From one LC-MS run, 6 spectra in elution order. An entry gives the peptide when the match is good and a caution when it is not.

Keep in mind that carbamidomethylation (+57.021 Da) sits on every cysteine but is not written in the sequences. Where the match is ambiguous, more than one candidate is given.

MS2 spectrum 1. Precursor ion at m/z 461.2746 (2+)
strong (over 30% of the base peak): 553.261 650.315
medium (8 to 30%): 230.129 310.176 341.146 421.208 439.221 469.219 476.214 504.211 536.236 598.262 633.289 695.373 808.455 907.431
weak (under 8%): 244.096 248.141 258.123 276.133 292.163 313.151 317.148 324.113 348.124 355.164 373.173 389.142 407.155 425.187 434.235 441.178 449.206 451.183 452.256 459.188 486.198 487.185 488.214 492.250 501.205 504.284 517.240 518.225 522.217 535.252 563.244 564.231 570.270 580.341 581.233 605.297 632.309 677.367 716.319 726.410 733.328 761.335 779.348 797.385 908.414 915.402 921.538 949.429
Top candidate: LIDKFTGK
ID confidence: 0.80
Interpreted peaks:
y6	695.373
y7	808.455
parent	921.538
y4	452.256
y5	580.341
y6-H2O	677.367
y4-H2O	434.235

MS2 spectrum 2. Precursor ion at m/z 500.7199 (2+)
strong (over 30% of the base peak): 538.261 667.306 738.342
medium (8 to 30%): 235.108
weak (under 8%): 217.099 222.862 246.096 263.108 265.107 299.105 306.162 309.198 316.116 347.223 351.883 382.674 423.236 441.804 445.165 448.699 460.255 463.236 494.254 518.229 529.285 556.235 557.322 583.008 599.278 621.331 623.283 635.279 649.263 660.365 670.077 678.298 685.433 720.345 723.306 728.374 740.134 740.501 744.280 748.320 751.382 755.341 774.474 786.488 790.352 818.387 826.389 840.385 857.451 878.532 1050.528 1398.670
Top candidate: DFAEDTFR
ID confidence: 0.75
Interpreted peaks:
y6	738.342
y5	667.306
y4	538.261
a2	235.108
y3	423.236
b4-H2O	445.165
y6-H2O	720.345
int AED	316.116

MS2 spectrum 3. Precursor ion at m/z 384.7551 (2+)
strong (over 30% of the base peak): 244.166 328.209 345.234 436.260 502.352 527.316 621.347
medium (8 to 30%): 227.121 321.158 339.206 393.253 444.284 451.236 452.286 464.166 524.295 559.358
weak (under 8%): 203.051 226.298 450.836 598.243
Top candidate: LPQLIGK
ID confidence: 0.50
Interpreted peaks:
y6++	328.209
b4	452.286
b3	339.206

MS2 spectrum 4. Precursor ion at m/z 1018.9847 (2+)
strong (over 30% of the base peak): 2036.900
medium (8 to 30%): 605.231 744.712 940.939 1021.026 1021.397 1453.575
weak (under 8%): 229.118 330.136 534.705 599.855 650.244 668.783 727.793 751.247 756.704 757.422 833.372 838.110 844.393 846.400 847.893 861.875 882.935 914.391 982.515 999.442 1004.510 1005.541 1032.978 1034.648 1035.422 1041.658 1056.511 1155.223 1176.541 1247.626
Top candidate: unknown

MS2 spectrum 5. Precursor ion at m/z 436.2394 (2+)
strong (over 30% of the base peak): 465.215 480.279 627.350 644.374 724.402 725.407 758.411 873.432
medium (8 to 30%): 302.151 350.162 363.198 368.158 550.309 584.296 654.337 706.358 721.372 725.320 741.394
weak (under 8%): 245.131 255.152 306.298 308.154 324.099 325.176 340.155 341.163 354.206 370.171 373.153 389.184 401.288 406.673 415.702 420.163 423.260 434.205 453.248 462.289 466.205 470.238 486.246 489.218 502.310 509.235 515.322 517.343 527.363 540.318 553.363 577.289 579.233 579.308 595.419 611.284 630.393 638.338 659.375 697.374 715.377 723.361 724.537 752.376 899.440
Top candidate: unknown

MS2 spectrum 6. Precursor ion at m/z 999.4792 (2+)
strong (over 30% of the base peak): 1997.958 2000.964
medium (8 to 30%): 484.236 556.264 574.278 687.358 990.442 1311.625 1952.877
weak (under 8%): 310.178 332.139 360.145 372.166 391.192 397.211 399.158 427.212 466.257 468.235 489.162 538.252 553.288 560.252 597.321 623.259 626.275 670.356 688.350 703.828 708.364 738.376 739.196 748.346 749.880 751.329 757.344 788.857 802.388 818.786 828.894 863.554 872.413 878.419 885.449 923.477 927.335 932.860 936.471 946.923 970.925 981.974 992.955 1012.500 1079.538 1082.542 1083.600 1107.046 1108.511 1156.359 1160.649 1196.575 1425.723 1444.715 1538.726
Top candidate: unknown

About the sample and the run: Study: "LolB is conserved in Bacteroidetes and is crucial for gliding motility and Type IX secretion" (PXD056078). Sampled organism(s): Flavobacterium johnsoniae. The protease here was trypsin. The measurements were made on timsTOF Pro.